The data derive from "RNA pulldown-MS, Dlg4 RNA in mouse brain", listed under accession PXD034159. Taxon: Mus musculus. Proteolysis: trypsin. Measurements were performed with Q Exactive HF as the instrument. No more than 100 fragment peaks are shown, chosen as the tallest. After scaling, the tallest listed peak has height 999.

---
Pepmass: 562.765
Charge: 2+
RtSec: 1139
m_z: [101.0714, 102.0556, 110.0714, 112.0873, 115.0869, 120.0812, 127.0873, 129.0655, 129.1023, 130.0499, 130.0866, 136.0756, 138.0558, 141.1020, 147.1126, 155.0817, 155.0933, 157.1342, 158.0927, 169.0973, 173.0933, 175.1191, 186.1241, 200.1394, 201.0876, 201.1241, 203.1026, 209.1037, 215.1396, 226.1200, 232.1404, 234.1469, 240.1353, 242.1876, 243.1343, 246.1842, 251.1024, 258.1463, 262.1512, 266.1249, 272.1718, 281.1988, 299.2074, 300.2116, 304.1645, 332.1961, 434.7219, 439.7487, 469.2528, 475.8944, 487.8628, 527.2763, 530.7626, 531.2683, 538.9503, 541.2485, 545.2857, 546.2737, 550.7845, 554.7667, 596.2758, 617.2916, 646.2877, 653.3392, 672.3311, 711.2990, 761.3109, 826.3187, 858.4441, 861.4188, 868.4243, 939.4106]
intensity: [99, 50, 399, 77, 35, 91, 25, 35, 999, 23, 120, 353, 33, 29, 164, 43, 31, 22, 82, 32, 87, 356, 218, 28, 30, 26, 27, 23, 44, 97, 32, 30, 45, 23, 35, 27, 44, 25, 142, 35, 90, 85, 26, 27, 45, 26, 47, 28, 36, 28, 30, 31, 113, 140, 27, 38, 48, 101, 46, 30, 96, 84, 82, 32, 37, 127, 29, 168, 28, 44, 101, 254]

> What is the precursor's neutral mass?
1123.515 Da, i.e. (m/z − 1.00728) × 2.

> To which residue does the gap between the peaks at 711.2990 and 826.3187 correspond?
The gap equals 115.0197 and corresponds to aspartate (D), which has a residue mass of 115.0269.

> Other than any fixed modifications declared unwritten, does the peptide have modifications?
Yes. Reportable: deamidation on Q7.

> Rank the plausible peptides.
GKLDDYQ(deam)ER
How sure: almost certain

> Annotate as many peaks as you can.
y1 = 175.12 | imm(Y) = 136.08 | y7 = 939.41 | b2 = 186.12 | y6 = 826.32 | y5 = 711.30 | y4 = 596.28 | b3-H2O = 281.20 | y1-NH3 = 158.09 | imm(R-NH3) = 112.09 | imm(E) = 102.06 | y2 = 304.16 | b2-NH3 = 169.10 | b3 = 299.21

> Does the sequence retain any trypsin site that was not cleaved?
1 left uncut: after K2.